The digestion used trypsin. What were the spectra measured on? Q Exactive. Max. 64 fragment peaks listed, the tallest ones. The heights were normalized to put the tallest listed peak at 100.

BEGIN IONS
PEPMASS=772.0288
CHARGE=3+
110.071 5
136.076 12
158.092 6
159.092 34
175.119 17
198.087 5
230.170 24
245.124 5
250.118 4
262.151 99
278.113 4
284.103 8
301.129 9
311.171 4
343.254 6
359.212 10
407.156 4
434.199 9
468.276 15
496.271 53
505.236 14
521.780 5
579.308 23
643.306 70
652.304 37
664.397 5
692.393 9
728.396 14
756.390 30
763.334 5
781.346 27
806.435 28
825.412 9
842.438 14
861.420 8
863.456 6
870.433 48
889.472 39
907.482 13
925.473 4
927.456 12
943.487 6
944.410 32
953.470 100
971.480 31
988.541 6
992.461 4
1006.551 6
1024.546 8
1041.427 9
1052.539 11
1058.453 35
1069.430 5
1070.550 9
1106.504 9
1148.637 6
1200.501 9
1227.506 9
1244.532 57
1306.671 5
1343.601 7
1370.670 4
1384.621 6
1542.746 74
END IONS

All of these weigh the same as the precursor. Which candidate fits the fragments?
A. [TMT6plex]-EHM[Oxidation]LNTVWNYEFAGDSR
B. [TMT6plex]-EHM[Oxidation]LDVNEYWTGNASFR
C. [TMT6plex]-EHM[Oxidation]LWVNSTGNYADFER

[TMT6plex]-EHM[Oxidation]LNTVWNYEFAGDSR, option A. Matched b and y ions: 18 for A, 5 for B and 5 for C.

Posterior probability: 0.99
Peak annotations: 175.119 is y(1), 262.151 is y(2), 434.199 is y(4), 505.236 is y(5), 652.304 is y(6), 781.346 is y(7), 944.410 is y(8), 1058.453 is y(9), 1244.532 is y(10), 1343.601 is y(11), 359.212 is b(1), 496.271 is b(2), 643.306 is b(3), 756.390 is b(4), 870.433 is b(5), 971.480 is b(6), 1070.550 is b(7), 1370.670 is b(9), 158.092 is y(1)-NH3, 245.124 is y(2)-NH3, 763.334 is y(7)-H2O, 1041.427 is y(9)-NH3, 1227.506 is y(10)-NH3, 579.308 is b(3)-CH4SO, 692.393 is b(4)-CH4SO, 806.435 is b(5)-CH4SO, 907.482 is b(6)-CH4SO, 953.470 is b(6)-H2O, 1006.551 is b(7)-CH4SO, 1052.539 is b(7)-H2O, 1306.671 is b(9)-CH4SO, 468.276 is a(2), 728.396 is a(4), 842.438 is a(5), 943.487 is a(6), 250.118 is internal NY-CO, 278.113 is internal NY, 301.129 is internal WN, 407.156 is internal NYE, 110.071 is imm(H), 136.076 is imm(Y), 159.092 is imm(W), 230.170 is cleaved tag